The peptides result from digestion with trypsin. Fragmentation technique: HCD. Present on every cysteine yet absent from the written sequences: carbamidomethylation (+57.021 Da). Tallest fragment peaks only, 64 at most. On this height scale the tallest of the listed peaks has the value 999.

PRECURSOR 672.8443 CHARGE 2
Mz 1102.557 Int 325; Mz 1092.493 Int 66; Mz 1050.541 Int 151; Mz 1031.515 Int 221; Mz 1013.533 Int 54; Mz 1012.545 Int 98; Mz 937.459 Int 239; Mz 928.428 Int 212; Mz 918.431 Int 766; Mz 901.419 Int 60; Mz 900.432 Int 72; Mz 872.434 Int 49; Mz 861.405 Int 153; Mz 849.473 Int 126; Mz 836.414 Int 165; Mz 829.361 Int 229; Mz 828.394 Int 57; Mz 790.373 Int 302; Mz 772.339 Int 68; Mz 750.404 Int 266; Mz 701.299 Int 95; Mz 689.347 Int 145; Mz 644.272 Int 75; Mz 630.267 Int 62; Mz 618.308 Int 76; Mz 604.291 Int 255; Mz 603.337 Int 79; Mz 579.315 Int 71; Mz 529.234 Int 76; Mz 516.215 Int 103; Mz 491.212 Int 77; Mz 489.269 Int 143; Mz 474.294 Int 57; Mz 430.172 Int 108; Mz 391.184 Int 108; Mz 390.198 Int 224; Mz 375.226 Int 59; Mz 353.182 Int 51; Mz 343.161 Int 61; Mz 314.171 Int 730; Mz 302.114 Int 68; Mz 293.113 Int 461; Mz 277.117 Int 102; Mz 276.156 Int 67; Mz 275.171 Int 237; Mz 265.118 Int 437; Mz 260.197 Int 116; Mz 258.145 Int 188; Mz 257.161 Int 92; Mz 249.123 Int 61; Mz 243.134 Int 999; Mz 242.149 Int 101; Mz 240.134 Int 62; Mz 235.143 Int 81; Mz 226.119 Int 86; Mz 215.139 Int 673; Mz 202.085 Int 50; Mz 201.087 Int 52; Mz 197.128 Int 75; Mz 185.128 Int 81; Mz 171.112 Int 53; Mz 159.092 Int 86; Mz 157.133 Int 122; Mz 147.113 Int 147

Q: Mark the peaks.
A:
- 147.11: y1
- 275.17: y2
- 390.20: y3
- 489.27: y4
- 604.29: y5
- 790.37: y6
- 861.41: y7
- 918.43: y8
- 1031.52: y9
- 1102.56: y10
- 243.13: b2
- 314.17: b3
- 257.16: y2-18
- 258.15: y2-17
- 215.14: a2
- 157.13: int(AL-28)
- 171.11: int(LG)
- 185.13: int(AL)
- 201.09: int(EA)
- 242.15: int(ALG)
- 302.11: int(WD)
- 343.16: int(VDQ)
- 430.17: int(GAWD)
- 159.09: immonium W

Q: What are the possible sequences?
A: LEALGAWDVDQK (near certain)